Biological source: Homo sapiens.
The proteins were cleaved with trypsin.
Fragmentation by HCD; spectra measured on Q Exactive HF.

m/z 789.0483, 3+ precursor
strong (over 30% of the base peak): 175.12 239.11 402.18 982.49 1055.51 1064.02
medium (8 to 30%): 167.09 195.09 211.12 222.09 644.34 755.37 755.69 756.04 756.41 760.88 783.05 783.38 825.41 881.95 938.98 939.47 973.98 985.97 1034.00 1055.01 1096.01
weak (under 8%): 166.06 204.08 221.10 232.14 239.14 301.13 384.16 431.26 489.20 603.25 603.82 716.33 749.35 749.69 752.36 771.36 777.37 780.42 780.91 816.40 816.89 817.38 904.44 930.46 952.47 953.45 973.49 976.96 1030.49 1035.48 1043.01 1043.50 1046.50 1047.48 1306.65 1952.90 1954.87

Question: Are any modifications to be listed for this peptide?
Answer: None.

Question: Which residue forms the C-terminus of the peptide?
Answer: Arginine (R).

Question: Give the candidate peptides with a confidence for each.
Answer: THYSNIEANESEEVRQFRR (99%)

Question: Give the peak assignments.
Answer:
y1 175.12
a2 211.12
b2-H2O 221.10
b2 239.11
int. HY 301.13
b3-H2O 384.16
b3 402.18
y6++ 431.26
b4 489.20
y9++ 603.82
b6 716.33
y18+++ 755.37
y12++ 760.88
p-H2O+++ 783.05
p-NH3+++ 783.38
y13-H2O++ 816.40
y13-NH3++ 816.89
y13++ 825.41
y14++ 881.95
y15-NH3++ 930.46
y15++ 938.98
y15++ isotope 939.47
y16-H2O++ 973.49
y16-NH3++ 973.98
y16++ 982.49
y17-H2O++ 1055.01
y17-NH3++ 1055.51
y17++ 1064.02
b18++ 1096.01